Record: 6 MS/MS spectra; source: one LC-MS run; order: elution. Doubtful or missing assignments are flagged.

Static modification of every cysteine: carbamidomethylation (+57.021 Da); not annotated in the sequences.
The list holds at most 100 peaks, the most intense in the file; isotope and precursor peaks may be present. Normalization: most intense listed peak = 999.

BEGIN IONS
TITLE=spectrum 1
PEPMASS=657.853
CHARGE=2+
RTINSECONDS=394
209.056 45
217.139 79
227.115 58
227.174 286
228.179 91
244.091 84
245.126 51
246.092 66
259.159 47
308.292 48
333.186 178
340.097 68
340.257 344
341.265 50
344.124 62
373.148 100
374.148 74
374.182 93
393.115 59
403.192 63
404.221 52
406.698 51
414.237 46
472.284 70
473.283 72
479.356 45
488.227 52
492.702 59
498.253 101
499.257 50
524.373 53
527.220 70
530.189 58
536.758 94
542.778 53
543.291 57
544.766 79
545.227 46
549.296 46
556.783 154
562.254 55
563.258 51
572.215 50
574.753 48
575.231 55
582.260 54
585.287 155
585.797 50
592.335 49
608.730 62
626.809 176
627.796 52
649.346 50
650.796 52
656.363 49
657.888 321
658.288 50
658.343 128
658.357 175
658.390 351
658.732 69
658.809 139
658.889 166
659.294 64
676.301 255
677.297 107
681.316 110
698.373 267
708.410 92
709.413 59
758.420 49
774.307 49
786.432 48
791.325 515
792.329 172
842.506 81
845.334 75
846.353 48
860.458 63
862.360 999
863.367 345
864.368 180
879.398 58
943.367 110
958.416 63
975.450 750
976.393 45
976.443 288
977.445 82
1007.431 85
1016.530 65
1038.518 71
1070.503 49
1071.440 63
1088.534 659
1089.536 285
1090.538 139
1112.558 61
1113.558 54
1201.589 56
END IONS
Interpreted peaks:
227.174 → b2
228.179 → b2 iso1
333.186 → y3
340.257 → b3
488.227 → y9²⁺
524.373 → b5
544.766 → y10²⁺
545.227 → y5-NH3
562.254 → y5
649.346 → prec-NH3²⁺
676.301 → y6
774.307 → y7-NH3
791.325 → y7
792.329 → y7 iso1
845.334 → y8-NH3
862.360 → y8
863.367 → y8 iso1
864.368 → y8 iso2
958.416 → y9-NH3
975.450 → y9
1070.503 → y10-H2O
1088.534 → y10
1089.536 → y10 iso1
1090.538 → y10 iso2
Match: IILLADNNN[Deamidated]GTR
Confidence: 95%

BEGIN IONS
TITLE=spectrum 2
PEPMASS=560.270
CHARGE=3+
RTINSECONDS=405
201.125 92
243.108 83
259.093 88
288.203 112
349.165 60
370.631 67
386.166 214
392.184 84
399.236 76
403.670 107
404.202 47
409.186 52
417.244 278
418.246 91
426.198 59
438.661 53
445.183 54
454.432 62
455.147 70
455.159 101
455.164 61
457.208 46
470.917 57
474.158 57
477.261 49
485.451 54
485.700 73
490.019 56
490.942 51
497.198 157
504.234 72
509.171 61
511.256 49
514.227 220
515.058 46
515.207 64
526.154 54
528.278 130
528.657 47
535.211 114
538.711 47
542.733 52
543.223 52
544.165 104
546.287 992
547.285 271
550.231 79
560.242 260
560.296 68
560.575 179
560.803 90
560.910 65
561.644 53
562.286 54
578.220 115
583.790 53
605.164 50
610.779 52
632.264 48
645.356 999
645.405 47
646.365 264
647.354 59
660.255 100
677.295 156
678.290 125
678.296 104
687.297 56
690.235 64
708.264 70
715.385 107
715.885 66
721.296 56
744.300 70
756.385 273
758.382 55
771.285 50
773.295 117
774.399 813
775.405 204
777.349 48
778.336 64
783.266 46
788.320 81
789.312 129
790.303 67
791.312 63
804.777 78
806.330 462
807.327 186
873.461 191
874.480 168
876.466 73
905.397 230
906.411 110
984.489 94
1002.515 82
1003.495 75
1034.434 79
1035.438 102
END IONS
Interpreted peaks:
243.108 → int NQ
259.093 → int EE
288.203 → y2
386.166 → b4
392.184 → int YEV
399.236 → y3-H2O
417.244 → y3
418.246 → y3 iso1
497.198 → b5-NH3
514.227 → b5
528.278 → y4-H2O
535.211 → int NQYE
546.287 → y4
645.356 → y5
646.365 → y5 iso1
660.255 → b6-NH3
677.295 → b6
678.296 → b6 iso1
756.385 → y6-H2O
774.399 → y6
775.405 → y6 iso1
778.336 → a7
788.320 → b7-H2O
789.312 → b7-NH3
806.330 → b7
807.327 → b7 iso1
873.461 → y7
905.397 → b8
984.489 → y8-H2O
1002.515 → y8
1034.434 → b9
1035.438 → b9 iso1
Match: VN[Deamidated]GNQYEVEVEEIR
Confidence: 90%
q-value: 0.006

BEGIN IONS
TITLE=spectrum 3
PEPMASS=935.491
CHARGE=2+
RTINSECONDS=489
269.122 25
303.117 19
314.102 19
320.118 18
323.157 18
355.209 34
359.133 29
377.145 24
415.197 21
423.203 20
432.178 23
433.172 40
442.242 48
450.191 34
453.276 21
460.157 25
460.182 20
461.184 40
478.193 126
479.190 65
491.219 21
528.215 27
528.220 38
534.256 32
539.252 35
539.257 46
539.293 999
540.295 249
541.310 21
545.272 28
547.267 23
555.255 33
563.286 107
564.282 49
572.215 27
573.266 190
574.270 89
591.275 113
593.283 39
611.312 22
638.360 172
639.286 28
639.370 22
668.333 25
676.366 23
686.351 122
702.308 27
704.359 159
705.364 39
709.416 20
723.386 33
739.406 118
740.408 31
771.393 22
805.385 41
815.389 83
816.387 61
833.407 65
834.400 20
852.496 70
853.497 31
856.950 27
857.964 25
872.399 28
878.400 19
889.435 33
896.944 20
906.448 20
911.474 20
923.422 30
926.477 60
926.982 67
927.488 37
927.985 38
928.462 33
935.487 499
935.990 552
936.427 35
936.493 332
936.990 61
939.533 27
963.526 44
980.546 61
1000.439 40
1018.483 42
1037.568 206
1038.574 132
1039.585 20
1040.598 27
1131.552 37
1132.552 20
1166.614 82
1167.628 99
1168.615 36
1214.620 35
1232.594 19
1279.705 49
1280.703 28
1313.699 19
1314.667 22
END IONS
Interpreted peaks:
355.209 → y3
359.133 → b3-H2O
377.145 → b3
442.242 → y4
460.182 → b4-H2O
478.193 → b4
534.256 → int TW[Dioxidation]TL
539.293 → y5
540.295 → y5 iso1
573.266 → b5-H2O
574.270 → b5-H2O iso1
591.275 → b5
638.360 → y6
676.366 → a6
686.351 → b6-H2O
704.359 → b6
705.364 → b6 iso1
739.406 → y7
740.408 → y7 iso1
815.389 → b7-H2O
816.387 → b7-H2O iso1
833.407 → b7
852.496 → y8
853.497 → y8 iso1
872.399 → b8-H2O
926.477 → prec-H2O²⁺
926.982 → prec-H2O²⁺ iso1
927.488 → prec-H2O²⁺ iso2
927.985 → prec-H2O²⁺ iso3
935.487 → prec²⁺
935.990 → prec²⁺ iso1
936.493 → prec²⁺ iso2
936.990 → prec²⁺ iso3
963.526 → y9-NH3
980.546 → y9
1018.483 → b9
1037.568 → y10
1038.574 → y10 iso1
1039.585 → y10 iso2
1131.552 → b10
1132.552 → b10 iso1
1166.614 → y11
1214.620 → b11-H2O
1232.594 → b11
1279.705 → y12
1280.703 → y12 iso1
1314.667 → b12-NH3
Match: GTW[Dioxidation]TLLEGQLTVPSHAK
Confidence: 85%
Runners-up: something unlisted, probability 15%
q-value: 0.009

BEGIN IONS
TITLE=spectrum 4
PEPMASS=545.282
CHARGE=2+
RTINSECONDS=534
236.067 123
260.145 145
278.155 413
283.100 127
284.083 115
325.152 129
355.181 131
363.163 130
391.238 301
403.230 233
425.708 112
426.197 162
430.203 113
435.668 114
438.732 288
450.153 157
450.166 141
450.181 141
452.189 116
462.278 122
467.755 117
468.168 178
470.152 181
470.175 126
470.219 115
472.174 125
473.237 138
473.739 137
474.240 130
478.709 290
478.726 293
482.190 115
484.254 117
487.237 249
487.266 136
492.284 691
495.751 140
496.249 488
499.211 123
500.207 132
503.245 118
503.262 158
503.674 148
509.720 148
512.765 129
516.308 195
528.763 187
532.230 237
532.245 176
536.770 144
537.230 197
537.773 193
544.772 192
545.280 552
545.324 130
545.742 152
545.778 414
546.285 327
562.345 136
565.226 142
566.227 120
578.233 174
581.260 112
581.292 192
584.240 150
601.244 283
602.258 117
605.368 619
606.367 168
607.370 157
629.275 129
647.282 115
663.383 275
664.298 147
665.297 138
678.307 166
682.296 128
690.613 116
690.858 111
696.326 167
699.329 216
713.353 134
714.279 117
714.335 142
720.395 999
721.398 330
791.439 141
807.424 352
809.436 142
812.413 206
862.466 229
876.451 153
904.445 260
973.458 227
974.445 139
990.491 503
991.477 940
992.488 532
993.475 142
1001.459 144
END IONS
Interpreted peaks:
278.155 → y2
391.238 → y3
438.732 → y8²⁺
468.168 → b5-NH3
487.237 → y9-NH3²⁺
492.284 → y4
495.751 → y9²⁺
536.770 → prec-NH3²⁺
545.280 → prec²⁺
545.778 → prec²⁺ iso1
546.285 → prec²⁺ iso2
581.260 → b6-NH3
605.368 → y5
606.367 → y5 iso1
682.296 → b7-NH3
699.329 → b7
720.395 → y6
721.398 → y6 iso1
807.424 → y7
812.413 → b8
876.451 → y8
973.458 → y9-NH3
990.491 → y9
Match: VNS[Dehydrated]SDLTLMK
Confidence: 90%
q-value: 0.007

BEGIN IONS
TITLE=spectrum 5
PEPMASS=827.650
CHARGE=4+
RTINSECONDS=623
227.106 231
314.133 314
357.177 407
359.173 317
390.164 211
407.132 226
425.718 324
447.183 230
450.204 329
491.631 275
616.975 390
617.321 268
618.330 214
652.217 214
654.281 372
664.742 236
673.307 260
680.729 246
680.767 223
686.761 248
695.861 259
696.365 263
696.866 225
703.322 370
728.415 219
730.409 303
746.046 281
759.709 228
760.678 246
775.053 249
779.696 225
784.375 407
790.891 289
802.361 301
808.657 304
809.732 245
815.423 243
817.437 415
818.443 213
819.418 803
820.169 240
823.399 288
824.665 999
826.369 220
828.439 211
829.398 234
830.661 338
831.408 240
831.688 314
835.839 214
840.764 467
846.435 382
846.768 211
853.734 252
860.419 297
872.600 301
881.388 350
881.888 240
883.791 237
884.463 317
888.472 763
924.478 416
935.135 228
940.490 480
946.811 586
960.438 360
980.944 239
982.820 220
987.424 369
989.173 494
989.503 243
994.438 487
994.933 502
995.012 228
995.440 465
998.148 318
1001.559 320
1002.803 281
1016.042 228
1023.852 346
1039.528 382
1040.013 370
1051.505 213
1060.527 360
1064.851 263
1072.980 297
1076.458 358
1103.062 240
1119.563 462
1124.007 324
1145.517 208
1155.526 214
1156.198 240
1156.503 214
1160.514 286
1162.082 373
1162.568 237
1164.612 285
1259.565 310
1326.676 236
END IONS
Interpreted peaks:
617.321 → y5
618.330 → y5 iso1
695.861 → y12²⁺
696.365 → y12²⁺ iso1
696.866 → y12²⁺ iso2
730.409 → y6
817.437 → y7
818.443 → y7 iso1
823.399 → prec-NH3⁴⁺
888.472 → y8
1001.559 → y9
1164.612 → y10
Match: GVPIDGVGFQCHFIN[Deamidated]GMSPEYLASIDQNIK
Confidence: 80%
Runners-up: something unlisted, probability 20%

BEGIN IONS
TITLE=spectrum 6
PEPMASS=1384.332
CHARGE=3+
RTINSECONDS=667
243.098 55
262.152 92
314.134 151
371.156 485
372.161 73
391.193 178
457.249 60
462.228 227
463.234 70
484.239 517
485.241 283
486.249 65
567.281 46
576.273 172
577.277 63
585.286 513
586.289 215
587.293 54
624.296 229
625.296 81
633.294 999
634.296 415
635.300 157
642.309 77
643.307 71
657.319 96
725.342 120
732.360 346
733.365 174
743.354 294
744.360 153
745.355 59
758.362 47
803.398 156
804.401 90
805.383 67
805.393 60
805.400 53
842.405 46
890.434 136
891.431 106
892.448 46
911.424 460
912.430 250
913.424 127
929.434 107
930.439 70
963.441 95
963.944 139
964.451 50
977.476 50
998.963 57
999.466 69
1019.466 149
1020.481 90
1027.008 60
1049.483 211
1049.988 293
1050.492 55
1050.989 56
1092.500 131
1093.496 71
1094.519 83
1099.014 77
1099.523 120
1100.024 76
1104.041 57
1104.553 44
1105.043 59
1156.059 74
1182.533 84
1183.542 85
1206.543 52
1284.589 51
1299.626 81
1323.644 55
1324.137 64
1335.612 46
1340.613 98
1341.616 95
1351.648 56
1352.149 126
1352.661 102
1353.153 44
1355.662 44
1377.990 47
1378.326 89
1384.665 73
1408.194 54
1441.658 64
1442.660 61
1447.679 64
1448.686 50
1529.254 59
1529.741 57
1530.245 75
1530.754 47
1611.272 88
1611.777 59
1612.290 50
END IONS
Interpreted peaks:
911.424 → b9
912.430 → b9 iso1
1094.519 → b11-NH3
1099.523 → y20²⁺
1100.024 → y20²⁺ iso1
1156.059 → y21²⁺
Match: GNGTAVYTFTVDGTDAGNVLYGDLN[Deamidated]QDGQVSSTDLVAMKR
Confidence: 25%
Runners-up: GNGTAVYTFTVDGTDAGNVLYGDLNQDGQ[Deamidated]VSSTDLVAMKR, probability 10%; GNGTAVYTFTVDGTDAGNVLYGDLNQ[Deamidated]DGQVSSTDLVAMKR, probability 10%; something unlisted, probability 55%

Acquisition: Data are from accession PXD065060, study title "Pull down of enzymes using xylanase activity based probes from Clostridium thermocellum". Species of origin: Acetivibrio thermocellus DSM 2360. Sample details: strain: DSM 2360; material: secretome; medium: MTC medium with cellobiose. Enzymatic digestion was performed using trypsin. MS/MS acquired on timsTOF HT.